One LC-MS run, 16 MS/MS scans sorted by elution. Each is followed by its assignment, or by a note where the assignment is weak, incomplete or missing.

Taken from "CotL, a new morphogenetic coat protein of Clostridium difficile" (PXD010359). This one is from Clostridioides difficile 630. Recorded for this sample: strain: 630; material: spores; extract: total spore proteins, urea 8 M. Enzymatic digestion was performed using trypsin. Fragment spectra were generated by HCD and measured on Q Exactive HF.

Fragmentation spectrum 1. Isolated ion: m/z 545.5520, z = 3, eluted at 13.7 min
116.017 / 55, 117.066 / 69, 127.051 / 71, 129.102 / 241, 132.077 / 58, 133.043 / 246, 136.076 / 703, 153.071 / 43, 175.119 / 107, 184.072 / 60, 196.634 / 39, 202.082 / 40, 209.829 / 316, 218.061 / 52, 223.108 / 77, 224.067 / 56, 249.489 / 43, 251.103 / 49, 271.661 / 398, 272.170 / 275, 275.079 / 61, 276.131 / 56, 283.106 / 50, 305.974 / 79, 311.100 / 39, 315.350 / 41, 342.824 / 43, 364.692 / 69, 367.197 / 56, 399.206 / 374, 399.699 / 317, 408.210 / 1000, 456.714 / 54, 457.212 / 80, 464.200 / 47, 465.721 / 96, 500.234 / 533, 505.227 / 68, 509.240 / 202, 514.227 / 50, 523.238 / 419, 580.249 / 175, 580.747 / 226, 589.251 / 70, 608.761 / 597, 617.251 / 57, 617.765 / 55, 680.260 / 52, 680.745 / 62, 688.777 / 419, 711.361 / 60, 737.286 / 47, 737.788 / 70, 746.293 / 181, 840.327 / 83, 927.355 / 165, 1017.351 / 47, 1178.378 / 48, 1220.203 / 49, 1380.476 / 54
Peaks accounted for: no assignments
Suggested sequence: no reliable match

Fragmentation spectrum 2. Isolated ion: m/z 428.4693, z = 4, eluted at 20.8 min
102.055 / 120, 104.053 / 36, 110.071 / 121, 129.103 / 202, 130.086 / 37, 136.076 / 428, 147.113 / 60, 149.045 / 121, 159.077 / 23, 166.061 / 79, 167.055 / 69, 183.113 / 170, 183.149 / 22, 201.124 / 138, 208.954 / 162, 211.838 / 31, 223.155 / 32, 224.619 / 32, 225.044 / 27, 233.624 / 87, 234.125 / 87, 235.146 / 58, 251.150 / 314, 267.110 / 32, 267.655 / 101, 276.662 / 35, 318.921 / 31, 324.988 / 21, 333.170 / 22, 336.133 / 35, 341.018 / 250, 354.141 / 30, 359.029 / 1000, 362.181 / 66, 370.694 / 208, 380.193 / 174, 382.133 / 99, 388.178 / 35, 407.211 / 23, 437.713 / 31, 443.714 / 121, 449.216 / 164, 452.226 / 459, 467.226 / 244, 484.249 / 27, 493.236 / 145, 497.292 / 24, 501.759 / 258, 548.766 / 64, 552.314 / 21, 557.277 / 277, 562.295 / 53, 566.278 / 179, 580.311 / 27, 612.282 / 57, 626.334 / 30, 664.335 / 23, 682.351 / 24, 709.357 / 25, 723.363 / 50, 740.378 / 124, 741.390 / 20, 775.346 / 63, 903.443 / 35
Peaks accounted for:
147.11 y1
497.29 y3
626.33 y4
740.38 y5
370.69 y5++
903.44 y6
452.23 y6++
501.76 y7++
566.28 y8++
251.15 b2
380.19 b3
467.23 b4
580.31 b5
709.36 b6
129.10 y1-H2O
130.09 y1-NH3
723.36 y5-NH3
443.71 y6-NH3++
557.28 y8-H2O++
362.18 b3-H2O
449.22 b4-H2O
562.30 b5-H2O
223.16 a2
552.31 a5
183.11 int. SI-H2O
201.12 int. SI
267.11 int. HE
336.13 int. HES-H2O
354.14 int. HES
102.06 Imm-E
110.07 Imm-H
136.08 Imm-Y
Suggested sequence: IHESIEVYNEH[+57.0215]RK
Confidence: likely, 70%
Competing matches: none found

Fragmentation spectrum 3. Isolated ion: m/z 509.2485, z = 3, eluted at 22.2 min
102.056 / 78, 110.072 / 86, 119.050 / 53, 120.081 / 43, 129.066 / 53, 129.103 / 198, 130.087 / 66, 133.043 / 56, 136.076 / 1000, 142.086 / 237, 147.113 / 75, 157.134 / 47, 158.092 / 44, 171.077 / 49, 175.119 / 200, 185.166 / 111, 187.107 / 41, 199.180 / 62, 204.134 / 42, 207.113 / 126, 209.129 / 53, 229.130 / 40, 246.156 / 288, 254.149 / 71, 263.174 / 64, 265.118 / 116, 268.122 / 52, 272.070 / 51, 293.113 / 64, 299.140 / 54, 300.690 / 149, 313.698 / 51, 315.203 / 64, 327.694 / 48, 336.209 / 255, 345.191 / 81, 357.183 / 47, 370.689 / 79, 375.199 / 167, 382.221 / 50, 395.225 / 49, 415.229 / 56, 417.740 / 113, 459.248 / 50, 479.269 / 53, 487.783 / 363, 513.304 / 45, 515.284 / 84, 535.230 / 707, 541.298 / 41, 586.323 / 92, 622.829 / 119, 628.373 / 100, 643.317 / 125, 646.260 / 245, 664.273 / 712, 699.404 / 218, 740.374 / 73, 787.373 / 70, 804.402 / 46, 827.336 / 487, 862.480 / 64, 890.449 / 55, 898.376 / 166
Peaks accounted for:
175.12 y1
246.16 y2
375.20 y3
535.23 y4
268.12 y4++
664.27 y5
827.34 y6
898.38 y7
315.20 b2
515.28 b4
628.37 b5
699.40 b6
158.09 y1-NH3
229.13 y2-NH3
646.26 y5-H2O
265.12 int. YE-CO
293.11 int. YE
102.06 Imm-E
133.04 Imm-C(cam)
136.08 Imm-Y
Suggested sequence: KK[+58.0055]EALAYEC[+57.0215]EAR
Confidence: toss-up, 50%
Competing matches: K[+58.0055]KEALAYEC[+57.0215]EAR (long shot, 20%)
The doubt is over which residue is modified.

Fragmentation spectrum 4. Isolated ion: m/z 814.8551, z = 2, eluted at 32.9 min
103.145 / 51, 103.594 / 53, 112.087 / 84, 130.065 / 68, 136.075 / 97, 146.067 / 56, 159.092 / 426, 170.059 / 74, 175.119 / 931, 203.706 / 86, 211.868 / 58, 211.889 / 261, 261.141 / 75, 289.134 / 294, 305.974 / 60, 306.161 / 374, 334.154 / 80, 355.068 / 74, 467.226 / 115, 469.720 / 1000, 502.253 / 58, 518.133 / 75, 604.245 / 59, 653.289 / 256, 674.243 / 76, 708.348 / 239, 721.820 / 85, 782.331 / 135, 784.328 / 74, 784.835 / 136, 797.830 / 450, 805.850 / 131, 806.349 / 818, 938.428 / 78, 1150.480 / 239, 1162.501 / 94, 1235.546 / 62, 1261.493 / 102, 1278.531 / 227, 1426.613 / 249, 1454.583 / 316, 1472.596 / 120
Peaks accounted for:
175.12 y1
467.23 y3
653.29 y4
782.33 y5
938.43 y6
469.72 y6++
721.82 y10++
334.15 b2
1162.50 b8
1454.58 b10
1150.48 y8-NH3
1278.53 y9-NH3
306.16 a2
805.85 p-H2O++
806.35 p-NH3++
112.09 Imm-R-NH3
136.08 Imm-Y
159.09 Imm-W
Suggested sequence: WFQNDREE[+57.0215]YER
Confidence: likely, 70%
Competing matches: none found

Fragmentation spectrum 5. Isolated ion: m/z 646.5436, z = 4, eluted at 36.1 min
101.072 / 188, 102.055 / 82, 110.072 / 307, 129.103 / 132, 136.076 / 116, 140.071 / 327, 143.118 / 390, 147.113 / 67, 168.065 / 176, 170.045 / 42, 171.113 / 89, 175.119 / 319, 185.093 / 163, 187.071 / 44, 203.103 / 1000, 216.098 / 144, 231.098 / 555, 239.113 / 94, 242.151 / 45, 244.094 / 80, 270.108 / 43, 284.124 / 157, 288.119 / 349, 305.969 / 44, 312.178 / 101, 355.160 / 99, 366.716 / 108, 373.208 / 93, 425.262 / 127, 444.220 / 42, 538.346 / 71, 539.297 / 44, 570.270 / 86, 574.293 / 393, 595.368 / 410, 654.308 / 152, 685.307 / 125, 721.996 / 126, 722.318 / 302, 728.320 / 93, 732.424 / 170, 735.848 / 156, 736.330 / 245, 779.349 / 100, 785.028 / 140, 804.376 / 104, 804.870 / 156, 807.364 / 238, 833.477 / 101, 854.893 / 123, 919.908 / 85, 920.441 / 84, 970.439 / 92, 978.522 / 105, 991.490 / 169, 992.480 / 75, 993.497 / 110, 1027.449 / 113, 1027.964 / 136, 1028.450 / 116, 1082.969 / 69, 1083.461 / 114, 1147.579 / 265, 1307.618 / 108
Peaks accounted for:
175.12 y1
312.18 y2
425.26 y3
538.35 y4
595.37 y5
732.42 y6
366.72 y6++
833.48 y7
993.50 y8
1147.58 y10
574.29 y10++
1307.62 y11
654.31 y11++
735.85 y12++
804.38 y13++
854.89 y14++
570.27 y14+++
1027.45 y17++
685.31 y17+++
231.10 b2
288.12 b3
1082.97 y18-NH3++
270.11 b3-H2O
203.10 a2
143.12 int. GL-CO
171.11 int. GL
187.07 int. EG
216.10 int. QD-CO
239.11 int. TH
242.15 int. LQ
244.09 int. QD
101.07 Imm-Q
102.06 Imm-E
110.07 Imm-H
136.08 Imm-Y
1083.46 y18-NH3++ iso1
Suggested sequence: TEGLQDTQ[+0.9840]THYC[+57.0215]PGC[+57.0215]THGIIHR picked at isotope +1
Confidence: likely, 65%
Competing matches: TEGLQ[+0.9840]DTQTHYC[+57.0215]PGC[+57.0215]THGIIHR picked at isotope +1 (long shot, 20%)
Protein match: Ferredoxin/flavodoxin oxidoreductase,beta subunit (CD630_01170, Q18CK7)

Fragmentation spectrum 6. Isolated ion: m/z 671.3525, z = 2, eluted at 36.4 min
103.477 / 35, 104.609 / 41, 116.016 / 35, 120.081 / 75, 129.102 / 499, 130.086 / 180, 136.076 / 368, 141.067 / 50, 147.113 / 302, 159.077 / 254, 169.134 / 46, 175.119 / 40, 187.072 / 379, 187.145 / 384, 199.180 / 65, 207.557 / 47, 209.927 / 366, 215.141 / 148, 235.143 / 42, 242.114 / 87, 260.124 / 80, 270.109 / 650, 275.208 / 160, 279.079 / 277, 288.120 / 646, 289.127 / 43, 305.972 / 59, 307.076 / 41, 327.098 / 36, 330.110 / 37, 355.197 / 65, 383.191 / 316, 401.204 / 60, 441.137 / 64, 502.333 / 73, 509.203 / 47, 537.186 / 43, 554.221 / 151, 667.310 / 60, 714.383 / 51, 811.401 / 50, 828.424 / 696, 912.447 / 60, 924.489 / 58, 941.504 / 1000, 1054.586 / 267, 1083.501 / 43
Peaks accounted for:
147.11 y1
275.21 y2
502.33 y4
714.38 y6
828.42 y7
941.50 y8
1054.59 y9
187.07 b2
288.12 b3
401.20 b4
129.10 y1-H2O
130.09 y1-NH3
811.40 y7-NH3
924.49 y8-NH3
270.11 b3-H2O
383.19 b4-H2O
159.08 a2
260.12 a3
187.15 int. TI-CO
215.14 int. TI
441.14 int. ND[-18.0106]DN
Suggested sequence: DATILND[-18.0106]DNIKK
Confidence: toss-up, 45%
Competing matches: DATILNDD[-18.0106]NIKK (toss-up, 45%)
The doubt is over which residue is modified.
Protein match: PTS system, glucose-like IIBC component (CD630_30890, Q184S5)

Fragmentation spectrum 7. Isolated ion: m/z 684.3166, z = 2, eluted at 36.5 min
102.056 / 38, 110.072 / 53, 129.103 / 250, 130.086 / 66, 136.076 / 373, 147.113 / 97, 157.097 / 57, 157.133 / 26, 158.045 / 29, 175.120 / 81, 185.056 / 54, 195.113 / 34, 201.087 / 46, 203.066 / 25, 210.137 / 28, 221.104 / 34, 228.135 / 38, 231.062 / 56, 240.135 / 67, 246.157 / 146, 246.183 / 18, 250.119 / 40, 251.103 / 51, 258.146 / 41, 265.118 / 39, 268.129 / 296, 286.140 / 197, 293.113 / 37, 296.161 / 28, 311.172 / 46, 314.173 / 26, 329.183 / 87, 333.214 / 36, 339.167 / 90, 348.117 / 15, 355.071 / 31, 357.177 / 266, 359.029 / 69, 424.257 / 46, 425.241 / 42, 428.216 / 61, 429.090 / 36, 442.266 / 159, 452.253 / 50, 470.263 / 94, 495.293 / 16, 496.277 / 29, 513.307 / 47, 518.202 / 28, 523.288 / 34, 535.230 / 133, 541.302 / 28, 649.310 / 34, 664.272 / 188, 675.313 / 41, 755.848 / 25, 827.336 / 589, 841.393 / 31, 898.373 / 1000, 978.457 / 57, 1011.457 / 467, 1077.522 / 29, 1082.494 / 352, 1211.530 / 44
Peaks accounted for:
175.12 y1
246.16 y2
535.23 y4
664.27 y5
827.34 y6
898.37 y7
1011.46 y8
1082.49 y9
1211.53 y10
157.10 b1
286.14 b2
357.18 b3
470.26 b4
541.30 b5
518.20 y4-NH3
268.13 b2-H2O
339.17 b3-H2O
452.25 b4-H2O
523.29 b5-H2O
129.10 a1
258.15 a2
329.18 a3
442.27 a4
513.31 a5
675.31 p-H2O++
201.09 int. EA
265.12 int. YE-CO
293.11 int. YE
296.16 int. EAL-H2O
314.17 int. EAL
102.06 Imm-E
136.08 Imm-Y
Suggested sequence: [+27.9949]-KEALAYEC[+57.0215]EAR
Confidence: very likely, 90%
Competing matches: none found
Share of listed intensity explained: 80%
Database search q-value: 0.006
Protein match: Uncharacterized protein (CD630_15810, Q186D6)

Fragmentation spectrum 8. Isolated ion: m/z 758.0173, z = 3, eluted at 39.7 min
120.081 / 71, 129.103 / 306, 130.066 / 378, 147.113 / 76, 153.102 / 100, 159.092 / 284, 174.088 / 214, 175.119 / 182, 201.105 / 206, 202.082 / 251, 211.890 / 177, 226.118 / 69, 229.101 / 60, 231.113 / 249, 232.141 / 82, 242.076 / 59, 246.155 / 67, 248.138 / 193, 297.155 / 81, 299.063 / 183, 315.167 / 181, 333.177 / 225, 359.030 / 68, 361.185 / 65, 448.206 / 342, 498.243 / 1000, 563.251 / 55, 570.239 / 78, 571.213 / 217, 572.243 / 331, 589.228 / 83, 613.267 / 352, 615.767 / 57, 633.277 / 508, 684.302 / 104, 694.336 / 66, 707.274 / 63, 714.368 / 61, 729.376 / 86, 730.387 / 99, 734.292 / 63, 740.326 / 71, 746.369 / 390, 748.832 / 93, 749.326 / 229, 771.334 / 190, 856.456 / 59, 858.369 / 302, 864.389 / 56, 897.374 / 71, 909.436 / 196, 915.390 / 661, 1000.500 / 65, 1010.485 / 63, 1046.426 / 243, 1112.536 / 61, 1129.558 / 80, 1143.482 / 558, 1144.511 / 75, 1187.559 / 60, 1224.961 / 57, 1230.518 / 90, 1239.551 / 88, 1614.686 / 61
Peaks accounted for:
175.12 y1
232.14 y2
361.19 y3
498.24 y4
613.27 y5
684.30 y6
771.33 y7
858.37 y8
915.39 y9
1046.43 y10
1143.48 y11
572.24 y11++
1230.52 y12
615.77 y12++
1614.69 y15
202.08 b2
315.17 b3
856.46 b8
1129.56 b10
897.37 y9-H2O
563.25 y11-H2O++
297.16 b3-H2O
1112.54 b10-NH3
174.09 a2
201.11 int. PM-CO
229.10 int. PM
159.09 Imm-W
Suggested sequence: NSLTNKPTWSPMGSSAN[+0.9840]HEGR
Confidence: near certain, 99%
Competing matches: none found
Share of listed intensity explained: 52%
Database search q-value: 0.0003
Protein match: Coenzyme A disulfide reductase (CoA-disulfide reductase) (CoADR) (CD630_17970, Q187A7)

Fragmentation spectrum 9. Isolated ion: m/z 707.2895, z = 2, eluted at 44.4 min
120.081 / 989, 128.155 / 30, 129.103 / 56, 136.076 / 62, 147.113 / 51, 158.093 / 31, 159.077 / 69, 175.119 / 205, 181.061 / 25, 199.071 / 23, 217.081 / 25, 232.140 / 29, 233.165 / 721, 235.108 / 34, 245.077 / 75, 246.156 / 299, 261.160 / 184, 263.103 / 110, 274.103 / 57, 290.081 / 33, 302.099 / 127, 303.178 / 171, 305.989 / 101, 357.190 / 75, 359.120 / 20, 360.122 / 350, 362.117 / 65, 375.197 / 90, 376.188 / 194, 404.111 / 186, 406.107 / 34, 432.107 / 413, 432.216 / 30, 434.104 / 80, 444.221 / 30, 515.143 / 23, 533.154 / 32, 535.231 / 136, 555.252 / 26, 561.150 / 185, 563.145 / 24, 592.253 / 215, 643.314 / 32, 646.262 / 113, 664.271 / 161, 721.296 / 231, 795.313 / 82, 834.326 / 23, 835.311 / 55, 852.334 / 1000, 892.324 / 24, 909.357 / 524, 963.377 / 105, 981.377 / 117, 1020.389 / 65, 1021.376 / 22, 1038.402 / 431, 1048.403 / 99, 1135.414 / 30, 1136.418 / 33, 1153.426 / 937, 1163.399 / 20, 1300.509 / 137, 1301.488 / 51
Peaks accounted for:
175.12 y1
246.16 y2
375.20 y3
535.23 y4
664.27 y5
795.31 y6
852.33 y7
1038.40 y8
1153.43 y9
261.16 b2
376.19 b3
158.09 y1-NH3
357.19 y3-H2O
646.26 y5-H2O
834.33 y7-H2O
835.31 y7-NH3
1020.39 y8-H2O
1135.41 y9-H2O
1021.38 b8-H2O
233.17 a2
235.11 int. FD-CO
263.10 int. FD
274.10 int. DE[+57.0215]-CO
290.08 int. EC[+57.0215]
302.10 int. DE[+57.0215]
359.12 int. DE[+57.0215]G
120.08 Imm-F
1136.42 y9-H2O iso1
Suggested sequence: LFDE[+57.0215]GMEC[+57.0215]EAR
Confidence: likely, 65%
Competing matches: none found

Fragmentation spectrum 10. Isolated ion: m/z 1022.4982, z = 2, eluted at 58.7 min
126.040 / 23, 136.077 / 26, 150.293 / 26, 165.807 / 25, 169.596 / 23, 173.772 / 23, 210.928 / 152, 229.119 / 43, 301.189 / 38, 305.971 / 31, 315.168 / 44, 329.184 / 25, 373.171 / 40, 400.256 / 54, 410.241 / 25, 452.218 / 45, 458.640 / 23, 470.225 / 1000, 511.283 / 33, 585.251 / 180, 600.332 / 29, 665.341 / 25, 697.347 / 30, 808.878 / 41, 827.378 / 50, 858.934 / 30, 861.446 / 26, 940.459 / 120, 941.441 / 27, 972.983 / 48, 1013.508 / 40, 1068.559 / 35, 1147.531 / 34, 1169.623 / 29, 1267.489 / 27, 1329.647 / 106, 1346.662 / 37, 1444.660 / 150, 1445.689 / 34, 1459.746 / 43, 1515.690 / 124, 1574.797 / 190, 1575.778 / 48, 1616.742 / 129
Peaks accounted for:
373.17 y3
470.23 y4
585.25 y5
827.38 y7
940.46 y8
1068.56 y9
1169.62 y10
1329.65 y11
1444.66 y12
1515.69 y13
1616.74 y14
808.88 y14++
315.17 b4
600.33 b7
1346.66 b13
1459.75 b14
1574.80 b15
452.22 y4-H2O
410.24 b5-H2O
511.28 b6-H2O
697.35 b8-H2O
1013.51 p-H2O++
229.12 int. ID
329.18 int. GTGL
Suggested sequence: VGTGLTADC[+57.0215]TKLEIDPED[-18.0106]K
Confidence: likely, 70%
Competing matches: VGTGLTADC[+57.0215]TKLEIDPE[-18.0106]DK (long shot, 20%)
The doubt is over which residue is modified.
Protein match: Alpha-subunit of electron transfer flavoprotein (etfA1, Q188I8)

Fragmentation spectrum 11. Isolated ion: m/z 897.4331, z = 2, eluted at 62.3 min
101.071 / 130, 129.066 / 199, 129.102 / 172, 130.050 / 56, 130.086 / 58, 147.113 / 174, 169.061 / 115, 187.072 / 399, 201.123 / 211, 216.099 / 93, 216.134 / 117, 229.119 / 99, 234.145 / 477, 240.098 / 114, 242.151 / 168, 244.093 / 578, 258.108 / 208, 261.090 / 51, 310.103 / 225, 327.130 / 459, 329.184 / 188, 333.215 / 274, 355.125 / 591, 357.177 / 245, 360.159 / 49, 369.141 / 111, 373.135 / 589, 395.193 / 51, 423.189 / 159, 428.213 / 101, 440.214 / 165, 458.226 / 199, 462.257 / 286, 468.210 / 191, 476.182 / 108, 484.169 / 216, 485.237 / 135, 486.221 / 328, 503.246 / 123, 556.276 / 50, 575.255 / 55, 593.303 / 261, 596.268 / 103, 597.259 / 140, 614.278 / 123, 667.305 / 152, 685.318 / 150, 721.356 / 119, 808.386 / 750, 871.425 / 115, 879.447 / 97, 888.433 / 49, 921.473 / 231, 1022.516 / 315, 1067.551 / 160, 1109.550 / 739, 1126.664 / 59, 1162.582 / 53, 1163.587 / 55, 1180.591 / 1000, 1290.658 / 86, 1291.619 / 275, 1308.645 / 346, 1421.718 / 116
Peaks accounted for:
147.11 y1
234.15 y2
333.22 y3
462.26 y4
593.30 y5
721.36 y6
808.39 y7
921.47 y8
1022.52 y9
1109.55 y10
1180.59 y11
1308.65 y12
1421.72 y13
187.07 b2
258.11 b3
373.14 b4
486.22 b5
614.28 b6
685.32 b7
129.10 y1-H2O
130.09 y1-NH3
216.13 y2-H2O
503.25 y9-NH3++
1162.58 y11-H2O
1291.62 y12-NH3
169.06 b2-H2O
240.10 b3-H2O
355.13 b4-H2O
468.21 b5-H2O
596.27 b6-H2O
597.26 b6-NH3
667.31 b7-H2O
458.23 a5
888.43 p-H2O++
129.07 int. GA
201.12 int. IS
216.10 int. SQ
229.12 int. DL
242.15 int. LQ
244.09 int. GAD
261.09 int. ME
329.18 int. ISQ
357.18 int. DLQ
360.16 int. MEV
428.21 int. ADLQ
476.18 int. SQME
101.07 Imm-Q
1163.59 y11-H2O iso1
Suggested sequence: Q[+0.9840]GADLQASTISQMEVSK
Confidence: near certain, 99%
Competing matches: none found
Share of listed intensity explained: 84%
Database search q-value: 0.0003
Protein match: Aminotransferase (CD630_36640, Q181R8)

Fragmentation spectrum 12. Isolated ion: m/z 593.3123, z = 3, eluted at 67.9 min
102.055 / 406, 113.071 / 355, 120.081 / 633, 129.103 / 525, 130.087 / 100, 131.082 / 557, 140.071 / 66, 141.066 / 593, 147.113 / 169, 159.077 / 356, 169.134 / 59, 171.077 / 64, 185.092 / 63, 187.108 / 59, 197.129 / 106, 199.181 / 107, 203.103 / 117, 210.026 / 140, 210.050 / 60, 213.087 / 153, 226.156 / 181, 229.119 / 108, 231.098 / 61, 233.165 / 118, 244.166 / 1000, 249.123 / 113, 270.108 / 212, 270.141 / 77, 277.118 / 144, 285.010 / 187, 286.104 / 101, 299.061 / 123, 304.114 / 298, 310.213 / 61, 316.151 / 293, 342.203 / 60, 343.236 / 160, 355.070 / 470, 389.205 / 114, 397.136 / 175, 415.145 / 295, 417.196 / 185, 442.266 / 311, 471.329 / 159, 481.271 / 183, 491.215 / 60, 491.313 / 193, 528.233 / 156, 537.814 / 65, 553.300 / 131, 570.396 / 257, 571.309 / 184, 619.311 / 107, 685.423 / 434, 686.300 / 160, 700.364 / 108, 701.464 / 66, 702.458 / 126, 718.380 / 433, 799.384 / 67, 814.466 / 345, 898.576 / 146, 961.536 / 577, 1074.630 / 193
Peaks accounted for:
147.11 y1
244.17 y2
343.24 y3
471.33 y4
570.40 y5
685.42 y6
814.47 y7
961.54 y8
481.27 y8++
1074.63 y9
537.81 y9++
159.08 b2
129.10 y1-H2O
130.09 y1-NH3
226.16 y2-H2O
141.07 b2-H2O
270.11 b3-H2O
686.30 b7-H2O
799.38 b8-H2O
131.08 a2
169.13 int. VP-CO
197.13 int. VP
203.10 int. TE-CO
213.09 int. TE-H2O
229.12 int. DL
231.10 int. TE
249.12 int. FE-CO
277.12 int. FE
286.10 int. TSD-H2O
304.11 int. TSD
316.15 int. SDL
342.20 int. DLI
417.20 int. TSDL
442.27 int. N[+0.9840]VKV
491.22 int. FEN[+0.9840]V
102.06 Imm-E
120.08 Imm-F
Suggested sequence: GTETSDLIFEN[+0.9840]VKVPK
Confidence: near certain, 99%
Competing matches: none found
Share of listed intensity explained: 69%
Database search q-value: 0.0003
Protein match: Acyl-CoA dehydrogenase, short-chain specific (acdB, Q188I5)

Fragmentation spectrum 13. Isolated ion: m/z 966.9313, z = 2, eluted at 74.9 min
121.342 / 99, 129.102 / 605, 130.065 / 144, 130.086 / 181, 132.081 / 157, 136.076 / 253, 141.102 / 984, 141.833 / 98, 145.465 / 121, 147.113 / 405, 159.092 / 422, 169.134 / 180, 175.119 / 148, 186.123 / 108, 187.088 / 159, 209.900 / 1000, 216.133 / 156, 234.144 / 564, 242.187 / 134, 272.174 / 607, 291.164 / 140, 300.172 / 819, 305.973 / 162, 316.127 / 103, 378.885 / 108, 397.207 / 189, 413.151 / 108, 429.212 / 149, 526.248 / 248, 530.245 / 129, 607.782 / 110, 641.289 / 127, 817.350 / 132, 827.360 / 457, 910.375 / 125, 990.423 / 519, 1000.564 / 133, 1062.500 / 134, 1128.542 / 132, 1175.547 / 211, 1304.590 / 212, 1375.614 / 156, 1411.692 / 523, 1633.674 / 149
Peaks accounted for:
147.11 y1
234.14 y2
397.21 y3
526.25 y4
641.29 y5
827.36 y6
990.42 y7
1175.55 y8
1304.59 y9
1375.61 y10
1633.67 y12
817.35 y12++
300.17 b2
429.21 b3
129.10 y1-H2O
130.09 y1-NH3
216.13 y2-H2O
272.17 a2
316.13 int. WE
136.08 Imm-Y
159.09 Imm-W
Suggested sequence: LWEEAEK[+57.0215]YWDEYSK
Confidence: likely, 75%
Competing matches: none found

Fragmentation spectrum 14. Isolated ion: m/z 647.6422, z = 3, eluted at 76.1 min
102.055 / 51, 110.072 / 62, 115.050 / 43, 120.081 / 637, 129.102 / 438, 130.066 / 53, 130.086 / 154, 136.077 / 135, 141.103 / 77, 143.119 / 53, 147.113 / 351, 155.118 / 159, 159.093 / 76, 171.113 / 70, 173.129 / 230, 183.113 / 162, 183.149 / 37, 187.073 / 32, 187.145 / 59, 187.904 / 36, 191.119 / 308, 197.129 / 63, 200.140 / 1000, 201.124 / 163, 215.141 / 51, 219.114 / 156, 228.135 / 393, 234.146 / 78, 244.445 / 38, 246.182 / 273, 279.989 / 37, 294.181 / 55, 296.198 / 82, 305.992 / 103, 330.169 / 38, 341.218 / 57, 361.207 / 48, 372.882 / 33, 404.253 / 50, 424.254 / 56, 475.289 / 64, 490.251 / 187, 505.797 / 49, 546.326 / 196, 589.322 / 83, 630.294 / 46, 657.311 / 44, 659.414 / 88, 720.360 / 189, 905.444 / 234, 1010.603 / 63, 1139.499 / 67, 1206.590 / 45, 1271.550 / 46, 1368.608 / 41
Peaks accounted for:
147.11 y1
246.18 y2
361.21 y3
490.25 y4
589.32 y5
720.36 y6
905.44 y8
1139.50 y10
228.14 b2
341.22 b3
129.10 y1-H2O
130.09 y1-NH3
424.25 b4-H2O
200.14 a2
173.13 int. TV-CO
183.11 int. TV-H2O
187.15 int. LT-CO
197.13 int. LT-H2O
201.12 int. TV
215.14 int. LT
330.17 int. TVE
102.06 Imm-E
Suggested sequence: NILTVEMSM[+15.9949]GQMVEDVK picked at isotope +1
Confidence: very likely, 90%
Competing matches: NILTVEM[+15.9949]SMGQMVEDVK picked at isotope +1 (long shot, 10%)
The doubt is over which residue is modified.
Share of listed intensity explained: 58%
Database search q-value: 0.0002
Protein match: Ferredoxin/flavodoxin oxidoreductase,alpha subunit (CD630_01160, Q18CK8)

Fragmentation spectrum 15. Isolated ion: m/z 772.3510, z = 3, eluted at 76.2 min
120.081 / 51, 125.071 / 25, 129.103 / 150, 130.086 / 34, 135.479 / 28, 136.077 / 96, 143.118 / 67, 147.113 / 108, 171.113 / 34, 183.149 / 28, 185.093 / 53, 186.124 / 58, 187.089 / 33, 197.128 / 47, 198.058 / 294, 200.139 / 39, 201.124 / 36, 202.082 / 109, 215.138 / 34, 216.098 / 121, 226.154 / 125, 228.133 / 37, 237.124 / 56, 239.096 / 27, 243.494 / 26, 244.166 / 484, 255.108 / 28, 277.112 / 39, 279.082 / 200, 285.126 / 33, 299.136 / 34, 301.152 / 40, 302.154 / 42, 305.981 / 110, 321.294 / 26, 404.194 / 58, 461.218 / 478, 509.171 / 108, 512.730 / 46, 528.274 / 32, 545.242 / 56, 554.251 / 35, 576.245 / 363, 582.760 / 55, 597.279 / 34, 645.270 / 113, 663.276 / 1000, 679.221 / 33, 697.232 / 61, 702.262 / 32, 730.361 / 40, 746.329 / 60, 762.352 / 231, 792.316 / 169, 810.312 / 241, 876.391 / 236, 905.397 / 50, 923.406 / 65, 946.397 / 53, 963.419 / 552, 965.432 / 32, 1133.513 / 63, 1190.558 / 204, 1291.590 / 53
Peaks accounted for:
147.11 y1
244.17 y2
404.19 y3
461.22 y4
576.25 y5
663.28 y6
762.35 y7
876.39 y8
963.42 y9
1133.51 y11
1190.56 y12
1291.59 y13
279.08 b2
509.17 b4
697.23 b6
810.31 b7
923.41 b8
129.10 y1-H2O
130.09 y1-NH3
226.15 y2-H2O
645.27 y6-H2O
946.40 y9-NH3
679.22 b6-H2O
792.32 b7-H2O
905.40 b8-H2O
143.12 int. GL-CO
171.11 int. GL
197.13 int. LT-H2O
201.12 int. LS
202.08 int. SN
215.14 int. LT
216.10 int. TGG
228.13 int. GGL
301.15 int. SNV
302.15 int. MGL
Suggested sequence: M[+15.9949]MTEMGLLTTGGLSNVSN[+0.9840]GC[+57.0215]PK
Confidence: toss-up, 50%
Competing matches: MM[+15.9949]TEMGLLTTGGLSNVSN[+0.9840]GC[+57.0215]PK (toss-up, 45%)
The doubt is over which residue is modified.
Protein match: Bifunctional carbon monoxide dehydrogenase/acetyl-CoA synthase, methyltransferase subunit (CD630_07270, Q189S6)

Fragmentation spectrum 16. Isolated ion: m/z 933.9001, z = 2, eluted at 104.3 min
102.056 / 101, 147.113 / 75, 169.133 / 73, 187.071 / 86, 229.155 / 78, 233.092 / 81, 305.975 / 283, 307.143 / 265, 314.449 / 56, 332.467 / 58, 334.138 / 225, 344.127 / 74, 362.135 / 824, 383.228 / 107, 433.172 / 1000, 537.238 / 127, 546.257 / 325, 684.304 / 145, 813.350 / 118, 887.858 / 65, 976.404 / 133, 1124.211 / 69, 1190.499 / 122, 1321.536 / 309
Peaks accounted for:
147.11 y1
307.14 y2
537.24 y4
684.30 y5
813.35 y6
976.40 y7
1190.50 y9
1321.54 y10
233.09 b2
362.14 b3
433.17 b4
546.26 b5
344.13 b3-H2O
334.14 a3
187.07 int. GE
102.06 Imm-E
Suggested sequence: [+27.9949]-FGEALMDVYEFTEC[+57.0215]K
Confidence: very likely, 90%
Competing matches: none found
Share of listed intensity explained: 84%
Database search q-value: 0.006
Protein match: Spore-coat protein, manganese catalase (cotCB, Q189E4)